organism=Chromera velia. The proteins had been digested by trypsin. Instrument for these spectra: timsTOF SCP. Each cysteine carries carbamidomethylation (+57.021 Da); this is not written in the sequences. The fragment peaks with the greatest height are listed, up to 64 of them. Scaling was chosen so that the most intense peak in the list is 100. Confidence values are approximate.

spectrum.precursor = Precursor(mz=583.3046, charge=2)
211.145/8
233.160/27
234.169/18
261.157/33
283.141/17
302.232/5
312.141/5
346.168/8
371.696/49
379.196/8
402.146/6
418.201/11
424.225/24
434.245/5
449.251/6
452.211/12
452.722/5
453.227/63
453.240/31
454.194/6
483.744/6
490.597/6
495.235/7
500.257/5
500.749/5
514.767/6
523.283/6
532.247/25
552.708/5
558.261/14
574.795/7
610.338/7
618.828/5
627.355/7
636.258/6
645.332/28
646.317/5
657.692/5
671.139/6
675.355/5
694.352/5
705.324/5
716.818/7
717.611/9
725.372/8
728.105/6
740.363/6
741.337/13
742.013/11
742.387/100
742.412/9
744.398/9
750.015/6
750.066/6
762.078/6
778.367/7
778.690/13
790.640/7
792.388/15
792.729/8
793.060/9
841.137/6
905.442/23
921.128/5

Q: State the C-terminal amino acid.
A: D, aspartate.

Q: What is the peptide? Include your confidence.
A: LFYPLNQRD
ID confidence: near certain, 99%
Other contenders: n/a

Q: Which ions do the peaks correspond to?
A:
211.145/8 internal PL
233.160/27 unassigned
234.169/18 unassigned
261.157/33 b2
283.141/17 unassigned
302.232/5 unassigned
312.141/5 unassigned
346.168/8 unassigned
371.696/49 y6 2+
379.196/8 unassigned
402.146/6 unassigned
418.201/11 y3
424.225/24 b3
434.245/5 unassigned
449.251/6 unassigned
452.211/12 unassigned
452.722/5 unassigned
453.227/63 y7 2+
453.240/31 unassigned
454.194/6 unassigned
483.744/6 unassigned
490.597/6 unassigned
495.235/7 unassigned
500.257/5 unassigned
500.749/5 unassigned
514.767/6 unassigned
523.283/6 unassigned
532.247/25 y4
552.708/5 unassigned
558.261/14 unassigned
574.795/7 p-NH3 2+
610.338/7 unassigned
618.828/5 unassigned
627.355/7 unassigned
636.258/6 unassigned
645.332/28 y5
646.317/5 unassigned
657.692/5 unassigned
671.139/6 unassigned
675.355/5 unassigned
694.352/5 unassigned
705.324/5 unassigned
716.818/7 unassigned
717.611/9 unassigned
725.372/8 y6-NH3
728.105/6 unassigned
740.363/6 unassigned
741.337/13 unassigned
742.013/11 unassigned
742.387/100 y6
742.412/9 unassigned
744.398/9 unassigned
750.015/6 unassigned
750.066/6 unassigned
762.078/6 unassigned
778.367/7 unassigned
778.690/13 unassigned
790.640/7 unassigned
792.388/15 unassigned
792.729/8 unassigned
793.060/9 unassigned
841.137/6 unassigned
905.442/23 y7
921.128/5 unassigned

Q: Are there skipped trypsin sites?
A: 1, C-terminal to R8.

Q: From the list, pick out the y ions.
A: y3, y4, y5, y6 and y7.

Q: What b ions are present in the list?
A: b2 and b3.